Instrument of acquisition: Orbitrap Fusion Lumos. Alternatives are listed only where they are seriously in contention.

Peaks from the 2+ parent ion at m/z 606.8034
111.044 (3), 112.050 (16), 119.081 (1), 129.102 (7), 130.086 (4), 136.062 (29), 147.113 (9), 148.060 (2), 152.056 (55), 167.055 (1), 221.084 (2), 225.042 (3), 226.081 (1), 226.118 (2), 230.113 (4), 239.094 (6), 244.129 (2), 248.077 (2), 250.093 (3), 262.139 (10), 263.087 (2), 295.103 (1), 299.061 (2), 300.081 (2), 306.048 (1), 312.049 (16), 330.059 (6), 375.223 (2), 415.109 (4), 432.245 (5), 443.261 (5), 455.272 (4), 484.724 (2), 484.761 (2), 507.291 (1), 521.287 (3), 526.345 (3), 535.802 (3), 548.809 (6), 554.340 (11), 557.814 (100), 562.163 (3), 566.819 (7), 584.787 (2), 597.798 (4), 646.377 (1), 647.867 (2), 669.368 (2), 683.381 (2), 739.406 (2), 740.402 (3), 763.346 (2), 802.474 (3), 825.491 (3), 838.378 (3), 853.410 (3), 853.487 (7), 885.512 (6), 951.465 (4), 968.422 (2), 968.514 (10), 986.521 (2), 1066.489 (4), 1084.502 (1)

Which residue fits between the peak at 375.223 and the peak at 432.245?
Peak-to-peak difference 57.022; matches glycine (G), residue mass 57.021.

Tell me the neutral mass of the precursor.
First m/z − 1.00728, then × 2: 1211.592 Da.

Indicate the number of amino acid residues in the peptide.
10 residues in total.

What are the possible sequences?
TQT(ph)RTIGLDK
Probability correct: 99%

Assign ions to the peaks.
147.113,y1
262.139,y2
375.223,y3
432.245,y4
646.377,y6
802.474,y7
230.113,b2
838.378,b7
951.465,b8
1066.489,b9
129.102,y1-H2O
130.086,y1-NH3
244.129,y2-H2O
885.512,y8-H3PO4
443.261,y8-H3PO4 2+
507.291,y9-H3PO4 2+
683.381,b6-H3PO4
763.346,b6-H2O
740.402,b7-H3PO4
853.487,b8-H3PO4
968.514,b9-H3PO4
484.761,b9-H3PO4 2+
557.814,parent-H3PO4 2+
597.798,parent-H2O 2+

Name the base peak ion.
Peak m/z 557.814 -> parent-H3PO4 2+: the whole peptide after loss of phosphoric acid.

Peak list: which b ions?
b2, b7, b8 and b9.

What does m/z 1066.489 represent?
The peak at m/z 1066.489 is b9: the first 9 residues (TQTRTIGLD), charge 1+.

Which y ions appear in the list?
y1, y2, y3, y4, y6 and y7.